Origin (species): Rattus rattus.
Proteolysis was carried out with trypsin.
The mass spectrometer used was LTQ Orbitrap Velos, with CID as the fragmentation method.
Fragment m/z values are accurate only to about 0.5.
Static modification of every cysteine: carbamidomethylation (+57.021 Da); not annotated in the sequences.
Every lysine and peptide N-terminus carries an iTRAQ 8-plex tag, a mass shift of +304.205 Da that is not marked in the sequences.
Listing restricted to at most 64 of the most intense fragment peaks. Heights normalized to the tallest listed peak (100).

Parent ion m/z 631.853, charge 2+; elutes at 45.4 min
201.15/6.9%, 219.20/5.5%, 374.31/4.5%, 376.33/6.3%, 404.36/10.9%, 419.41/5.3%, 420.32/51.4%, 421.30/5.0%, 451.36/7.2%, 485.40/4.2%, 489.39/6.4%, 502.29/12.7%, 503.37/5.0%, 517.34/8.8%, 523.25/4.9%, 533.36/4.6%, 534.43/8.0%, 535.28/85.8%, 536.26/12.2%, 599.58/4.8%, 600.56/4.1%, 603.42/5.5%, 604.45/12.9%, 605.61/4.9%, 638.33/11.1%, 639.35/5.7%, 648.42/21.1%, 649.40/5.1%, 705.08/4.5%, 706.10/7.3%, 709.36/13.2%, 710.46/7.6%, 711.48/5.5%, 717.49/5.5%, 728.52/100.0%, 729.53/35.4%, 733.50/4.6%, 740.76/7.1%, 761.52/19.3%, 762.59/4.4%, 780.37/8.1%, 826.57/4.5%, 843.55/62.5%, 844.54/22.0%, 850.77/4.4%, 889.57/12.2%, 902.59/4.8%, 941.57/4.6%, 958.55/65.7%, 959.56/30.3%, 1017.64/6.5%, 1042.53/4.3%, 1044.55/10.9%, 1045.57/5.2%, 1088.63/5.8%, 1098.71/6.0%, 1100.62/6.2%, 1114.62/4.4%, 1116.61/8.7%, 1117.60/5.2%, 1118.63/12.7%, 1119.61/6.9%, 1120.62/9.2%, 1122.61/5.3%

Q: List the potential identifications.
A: DDLLQQAR, very high

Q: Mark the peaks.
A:
374.31	y3
502.29	y4
728.52	y6
843.55	y7
420.32	b1
535.28	b2
648.42	b3
761.52	b4
889.57	b5
1017.64	b6
1088.63	b7
485.40	y4-NH3
826.57	y7-NH3
517.34	b2-H2O
733.50	a4
421.30	b1 isotope
503.37	y4 isotope
536.26	b2 isotope
649.40	b3 isotope
729.53	y6 isotope
762.59	b4 isotope
844.54	y7 isotope

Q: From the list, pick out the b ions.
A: b1, b2, b3, b4, b5, b6 and b7.

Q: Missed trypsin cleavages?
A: Missed sites: 0.

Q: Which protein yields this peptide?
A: E3 ubiquitin-protein ligase AMFR (Amfr, A0A0G2K437, Rattus norvegicus), residues 714 to 721.